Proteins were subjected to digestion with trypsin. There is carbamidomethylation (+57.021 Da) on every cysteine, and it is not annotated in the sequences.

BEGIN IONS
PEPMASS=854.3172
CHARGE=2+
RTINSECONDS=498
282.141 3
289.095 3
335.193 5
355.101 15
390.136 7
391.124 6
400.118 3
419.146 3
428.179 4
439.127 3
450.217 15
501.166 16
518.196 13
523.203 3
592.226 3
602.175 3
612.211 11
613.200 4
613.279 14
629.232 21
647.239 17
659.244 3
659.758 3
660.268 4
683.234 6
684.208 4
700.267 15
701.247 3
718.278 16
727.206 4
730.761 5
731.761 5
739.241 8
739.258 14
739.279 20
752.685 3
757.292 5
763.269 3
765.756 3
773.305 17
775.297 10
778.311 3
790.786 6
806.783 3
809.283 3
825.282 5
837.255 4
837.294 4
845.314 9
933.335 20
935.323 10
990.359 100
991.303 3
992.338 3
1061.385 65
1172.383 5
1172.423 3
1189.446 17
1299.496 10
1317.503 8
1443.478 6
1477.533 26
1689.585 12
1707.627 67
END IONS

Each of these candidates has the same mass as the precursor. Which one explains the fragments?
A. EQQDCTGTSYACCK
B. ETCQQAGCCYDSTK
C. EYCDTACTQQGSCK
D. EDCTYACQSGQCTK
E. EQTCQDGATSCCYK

B, sequence ETCQQAGCCYDSTK. Match counts for b and y ions: 0 for A, 16 for B, 0 for C, 1 for D and 3 for E.

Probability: 0.99
Fragment ions: y(3) (335.19), y(4) (450.22), y(5) (613.28), y(6) (773.31), y(7) (933.34), y(8) (990.36), y(9) (1061.39), y(10) (1189.45), y(11) (1317.50), y(12) (1477.53), y(12)²⁺ (739.28), b(3) (391.12), b(5) (647.24), b(6) (718.28), b(7) (775.30), b(8) (935.32), y(10)-NH3 (1172.42), y(11)-H2O (1299.50), y(12)-NH3²⁺ (730.76), b(4)-H2O (501.17), b(5)-H2O (629.23), b(6)-H2O (700.27), b(6)-NH3 (701.25), b(7)-H2O (757.29), precursor-H2O²⁺ (845.31), precursor (1707.63), internal CQ (289.10), internal CYD (439.13), internal TCQQ (518.20)